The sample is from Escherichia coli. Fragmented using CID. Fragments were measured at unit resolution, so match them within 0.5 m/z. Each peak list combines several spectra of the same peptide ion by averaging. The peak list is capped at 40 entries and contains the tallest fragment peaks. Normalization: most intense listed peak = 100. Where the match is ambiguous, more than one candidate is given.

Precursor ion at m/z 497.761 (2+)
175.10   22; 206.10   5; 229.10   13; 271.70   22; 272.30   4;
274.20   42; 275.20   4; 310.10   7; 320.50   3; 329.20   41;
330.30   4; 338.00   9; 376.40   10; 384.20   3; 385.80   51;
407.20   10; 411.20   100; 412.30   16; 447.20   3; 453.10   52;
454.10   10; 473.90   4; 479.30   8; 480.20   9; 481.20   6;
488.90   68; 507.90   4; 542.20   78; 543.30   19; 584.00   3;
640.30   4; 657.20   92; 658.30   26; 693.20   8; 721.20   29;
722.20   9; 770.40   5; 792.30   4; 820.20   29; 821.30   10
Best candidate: Q[-17.0265]LIDMHVR [99%]
Modifications: cyclisation to pyroglutamate on Q1
Chemical formula: C43H71N13O12S
From protein: Class B acid phosphatase (aphA, P0AE22)
Position in protein: 121-128
Taxon: Escherichia coli
Residues whose order the peaks leave open: Q1-L2
Matched peaks: y1 = 175.10, y4^2 = 271.70, y2 = 274.20, a3 = 310.10, y5^2 = 329.20, b3 = 338.00, y6^2 = 385.80, y3 = 411.20, y3 13C = 412.30, b4 = 453.10, b4 13C = 454.10, precursor-H2O^2 = 488.90, y4 = 542.20, y4 13C = 543.30, b5 = 584.00, y5-NH3 = 640.30, y5 = 657.20, y5 13C = 658.30, a6 = 693.20, b6 = 721.20, b6 13C = 722.20, y6 = 770.40, a7 = 792.30, b7 = 820.20, b7 13C = 821.30